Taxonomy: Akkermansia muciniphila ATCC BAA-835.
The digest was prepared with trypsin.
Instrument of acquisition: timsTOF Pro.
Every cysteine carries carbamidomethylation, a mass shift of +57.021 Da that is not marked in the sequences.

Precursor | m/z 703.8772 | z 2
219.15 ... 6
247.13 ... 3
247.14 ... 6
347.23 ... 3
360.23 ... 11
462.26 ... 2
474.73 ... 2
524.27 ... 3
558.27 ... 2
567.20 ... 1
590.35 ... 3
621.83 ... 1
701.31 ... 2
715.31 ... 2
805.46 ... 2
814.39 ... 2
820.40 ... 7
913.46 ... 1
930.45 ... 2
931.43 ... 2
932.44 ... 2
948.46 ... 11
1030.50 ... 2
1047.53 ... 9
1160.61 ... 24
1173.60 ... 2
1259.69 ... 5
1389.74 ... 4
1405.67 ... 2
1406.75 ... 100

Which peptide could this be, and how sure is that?
FVIVQDDKDLSK [99%]

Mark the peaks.
219.15	a2
247.14	b2
347.23	y3
360.23	b3
462.26	y4
474.73	y8++
524.27	y9++
590.35	y5
621.83	y11-NH3++
820.40	y7
930.45	y8-H2O
931.43	y8-NH3
932.44	y8-NH3 isotope
948.46	y8
1030.50	y9-NH3
1047.53	y9
1160.61	y10
1173.60	b10
1259.69	y11
1406.75	p

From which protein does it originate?
Transcription termination/antitermination protein NusA (nusA, B2UQQ4), residues 310 to 321.